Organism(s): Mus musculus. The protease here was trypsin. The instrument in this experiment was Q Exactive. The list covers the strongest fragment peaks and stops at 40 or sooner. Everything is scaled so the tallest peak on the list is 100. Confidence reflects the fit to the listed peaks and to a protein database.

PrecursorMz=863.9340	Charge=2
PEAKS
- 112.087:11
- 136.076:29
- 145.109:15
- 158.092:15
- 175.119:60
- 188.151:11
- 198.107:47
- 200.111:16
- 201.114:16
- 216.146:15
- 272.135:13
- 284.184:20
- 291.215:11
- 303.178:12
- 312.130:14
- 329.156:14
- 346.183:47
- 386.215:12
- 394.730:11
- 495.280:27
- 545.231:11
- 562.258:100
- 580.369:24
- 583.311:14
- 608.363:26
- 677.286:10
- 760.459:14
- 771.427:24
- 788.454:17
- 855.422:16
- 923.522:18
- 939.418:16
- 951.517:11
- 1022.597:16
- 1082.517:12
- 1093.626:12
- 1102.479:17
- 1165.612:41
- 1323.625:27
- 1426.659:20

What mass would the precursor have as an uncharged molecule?
The neutral mass is 1725.853 Da, from (m/z − 1.00728) × 2.

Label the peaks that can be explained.
175.119 y1 +R, 346.183 y3 +GN, 562.258 y5 +SE, 677.286 y6 +D, 939.418 y8 +YV, 1102.479 y9 +Y, 1426.659 y13, 788.454 b6, 951.517 b7 +Y, 1165.612 b9 +VD, 583.311 b9^2, 158.092 y1-NH3, 272.135 y2-NH3, 329.156 y3-NH3, 545.231 y5-NH3, 495.280 b4-NH3, 608.363 b5-NH3, 771.427 b6-NH3, 760.459 a6, 923.522 a7, 855.422 precursor-NH3^2, 112.087 imm. R-NH3, 136.076 imm. Y, 145.109 tag ion

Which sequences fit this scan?
[iTRAQ4plex]-RGPGLYYVDSEGNR (almost certain, 99%)

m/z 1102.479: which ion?
mz=1102.479; ion=y9; description=the last 9 residues (YYVDSEGNR), charge 1+

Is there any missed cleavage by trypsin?
Yes: after R1 (1 in all).

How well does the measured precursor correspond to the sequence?
Calculated m/z 863.9351 implies an error of -1.3 ppm.